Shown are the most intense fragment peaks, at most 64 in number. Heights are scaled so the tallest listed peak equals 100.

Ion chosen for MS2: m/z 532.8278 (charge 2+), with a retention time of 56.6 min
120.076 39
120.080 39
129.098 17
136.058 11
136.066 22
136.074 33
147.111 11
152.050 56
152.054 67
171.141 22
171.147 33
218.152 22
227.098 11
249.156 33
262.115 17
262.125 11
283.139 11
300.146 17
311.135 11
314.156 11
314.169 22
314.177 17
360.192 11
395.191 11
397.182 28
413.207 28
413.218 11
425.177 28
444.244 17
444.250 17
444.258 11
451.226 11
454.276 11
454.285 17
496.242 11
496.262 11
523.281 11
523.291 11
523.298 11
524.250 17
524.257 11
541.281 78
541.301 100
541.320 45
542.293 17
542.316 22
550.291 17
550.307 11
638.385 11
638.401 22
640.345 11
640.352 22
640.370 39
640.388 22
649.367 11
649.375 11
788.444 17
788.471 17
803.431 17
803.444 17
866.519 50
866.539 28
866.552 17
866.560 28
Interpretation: VVDLALHVAK
How sure: good, 90%
Theoretical neutral mass: 1063.6390 Da
Precursor error: +1.9 ppm
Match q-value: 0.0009
Precursor neutral mass: 1063.641 Da
Peak labels:
120.076 39 n/a
120.080 39 n/a
129.098 17 n/a
136.058 11 n/a
136.066 22 n/a
136.074 33 n/a
147.111 11 y1
152.050 56 n/a
152.054 67 n/a
171.141 22 n/a
171.147 33 a2
218.152 22 y2
227.098 11 n/a
249.156 33 n/a
262.115 17 n/a
262.125 11 n/a
283.139 11 n/a
300.146 17 n/a
311.135 11 n/a
314.156 11 n/a
314.169 22 b3
314.177 17 n/a
360.192 11 n/a
395.191 11 n/a
397.182 28 n/a
413.207 28 n/a
413.218 11 n/a
425.177 28 n/a
444.244 17 n/a
444.250 17 n/a
444.258 11 n/a
451.226 11 n/a
454.276 11 y4
454.285 17 n/a
496.242 11 n/a
496.262 11 n/a
523.281 11 n/a
523.291 11 n/a
523.298 11 n/a
524.250 17 n/a
524.257 11 n/a
541.281 78 n/a
541.301 100 n/a
541.320 45 n/a
542.293 17 n/a
542.316 22 n/a
550.291 17 n/a
550.307 11 n/a
638.385 11 n/a
638.401 22 y6
640.345 11 n/a
640.352 22 n/a
640.370 39 n/a
640.388 22 n/a
649.367 11 n/a
649.375 11 n/a
788.444 17 n/a
788.471 17 n/a
803.431 17 n/a
803.444 17 n/a
866.519 50 y8
866.539 28 n/a
866.552 17 n/a
866.560 28 n/a
Probably mixed in: GGFYVPPEAK/2 at m/z 532.78, with y4 444.24, b5 524.25, y5 541.30, y6 640.37, y7 803.43

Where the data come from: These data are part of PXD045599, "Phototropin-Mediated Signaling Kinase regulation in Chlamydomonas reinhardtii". The sample analysed here came from Chlamydomonas reinhardtii. Phosphoproteomics of Chlamydomonas reinhardtii wild type and phototropin mutant cells to find kinases in the phototropin signaling pathway. Cells were dark acclimated and then exposed to blue light. Digestion of the proteins employed trypsin. The instrument was TripleTOF 5600.